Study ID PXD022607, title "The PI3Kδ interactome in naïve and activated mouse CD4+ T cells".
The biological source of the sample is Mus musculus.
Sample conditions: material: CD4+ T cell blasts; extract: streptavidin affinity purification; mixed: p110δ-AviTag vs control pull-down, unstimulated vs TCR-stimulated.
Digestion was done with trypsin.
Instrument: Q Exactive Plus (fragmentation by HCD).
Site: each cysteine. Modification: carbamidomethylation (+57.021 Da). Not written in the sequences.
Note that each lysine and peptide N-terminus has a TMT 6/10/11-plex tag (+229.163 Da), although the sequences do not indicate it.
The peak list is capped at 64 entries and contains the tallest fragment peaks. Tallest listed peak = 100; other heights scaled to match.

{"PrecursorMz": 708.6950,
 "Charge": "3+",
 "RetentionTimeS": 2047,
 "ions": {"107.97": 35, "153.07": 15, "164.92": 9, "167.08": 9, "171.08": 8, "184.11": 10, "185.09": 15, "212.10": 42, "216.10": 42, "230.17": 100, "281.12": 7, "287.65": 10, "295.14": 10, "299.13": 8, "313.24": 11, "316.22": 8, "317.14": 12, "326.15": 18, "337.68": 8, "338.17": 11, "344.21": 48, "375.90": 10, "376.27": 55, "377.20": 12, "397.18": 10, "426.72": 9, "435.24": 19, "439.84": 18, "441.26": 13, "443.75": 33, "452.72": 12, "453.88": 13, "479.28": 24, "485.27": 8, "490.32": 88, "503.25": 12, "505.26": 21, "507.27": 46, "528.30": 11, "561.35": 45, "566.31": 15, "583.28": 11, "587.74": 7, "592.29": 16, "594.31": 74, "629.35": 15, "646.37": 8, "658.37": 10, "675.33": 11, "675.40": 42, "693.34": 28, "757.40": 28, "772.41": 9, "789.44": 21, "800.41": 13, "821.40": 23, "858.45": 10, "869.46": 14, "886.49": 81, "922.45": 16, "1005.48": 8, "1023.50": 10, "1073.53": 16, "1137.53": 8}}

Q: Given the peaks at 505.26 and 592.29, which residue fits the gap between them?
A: Peak-to-peak difference 87.03; matches serine (S), residue mass 87.03.

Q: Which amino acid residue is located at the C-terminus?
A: Lysine, K.

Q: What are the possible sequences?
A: M[Oxidation]QSTQTTNTPNNANK
Estimated confidence: 0.99

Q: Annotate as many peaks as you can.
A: 184.11 internal PN-CO; 212.10 internal PN; 216.10 internal QS; 230.17 intact tag; 299.13 internal QST-H2O; 317.14 internal QST; 326.15 internal PNN; 376.27 y1; 377.20 b1; 397.18 internal PNNA; 435.24 y6-NH3²⁺; 441.26 b2-CH4SO; 443.75 y6²⁺; 485.27 y7-H2O²⁺; 490.32 y2; 505.26 b2; 528.30 b3-CH4SO; 561.35 y3; 592.29 b3; 629.35 b4-CH4SO; 658.37 y4-NH3; 675.33 b4-H2O; 675.40 y4; 693.34 b4; 757.40 b5-CH4SO; 772.41 y5-NH3; 789.44 y5; 821.40 b5; 858.45 b6-CH4SO; 869.46 y6-NH3; 886.49 y6; 922.45 b6; 1005.48 b7-H2O; 1023.50 b7; 1137.53 b8